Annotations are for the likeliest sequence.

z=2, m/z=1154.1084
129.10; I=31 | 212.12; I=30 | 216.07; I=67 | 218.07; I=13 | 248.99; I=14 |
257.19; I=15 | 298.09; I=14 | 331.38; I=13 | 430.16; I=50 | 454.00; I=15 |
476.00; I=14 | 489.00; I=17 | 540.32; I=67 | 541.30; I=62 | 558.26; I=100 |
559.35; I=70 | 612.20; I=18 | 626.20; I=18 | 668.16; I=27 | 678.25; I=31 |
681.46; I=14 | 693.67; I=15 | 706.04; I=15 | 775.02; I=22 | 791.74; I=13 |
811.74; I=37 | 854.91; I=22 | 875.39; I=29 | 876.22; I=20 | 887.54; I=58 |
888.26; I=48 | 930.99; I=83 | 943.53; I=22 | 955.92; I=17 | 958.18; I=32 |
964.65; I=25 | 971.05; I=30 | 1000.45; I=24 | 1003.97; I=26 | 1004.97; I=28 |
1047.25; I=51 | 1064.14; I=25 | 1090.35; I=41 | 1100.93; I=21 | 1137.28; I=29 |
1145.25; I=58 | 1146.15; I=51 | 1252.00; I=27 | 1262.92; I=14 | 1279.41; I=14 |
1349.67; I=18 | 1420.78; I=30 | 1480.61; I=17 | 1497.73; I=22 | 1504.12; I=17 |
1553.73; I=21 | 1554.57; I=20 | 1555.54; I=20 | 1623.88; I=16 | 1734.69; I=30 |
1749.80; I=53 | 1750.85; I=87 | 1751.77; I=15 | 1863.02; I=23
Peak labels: 218.07: y2, 489.00: y5, 887.54: y9, 626.20: y12²⁺, 1349.67: y13, 1553.73: y15, 1749.80: y17, 875.39: y17²⁺, 1003.97: y19²⁺, 1047.25: y20²⁺, 430.16: b4, 558.26: b5, 958.18: b9, 1420.78: b13, 129.10: y1-H2O, 540.32: b5-H2O, 1145.25: prec-H2O²⁺, 1554.57: y15+i
Candidates:
1) LTSKQPVGFVTFDNRAGAEAAK, high
Chemical formula: C102H163N29O32
Precursor mass error: +0.2 ppm
Matched intensity: 35%
Bond coverage: 10 of 21
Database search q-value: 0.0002
Observed mass: 2306.202 Da
Residues whose order the peaks leave open: L1-T2, P6-V7, G8-F9, T11-D13, N14-G17, A18-A20, A21-K22

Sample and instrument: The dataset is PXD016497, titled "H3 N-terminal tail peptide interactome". The sample was sourced from Xenopus laevis. The study asks why the histone variant H3.3, and in particular its serine 31, is required for Xenopus gastrulation. Biotinylated H3.3 N-terminal tail peptides (wild type, S31A, phospho-mimic S31D) were used as baits in pull-downs from interphase or mitotic Xenopus egg extracts to identify proteins attracted or repelled by the S31 change. The protease here was trypsin. Instrument used: Orbitrap Fusion. Fragmentation used: HCD. Expect fragment mass errors of up to 0.5 m/z.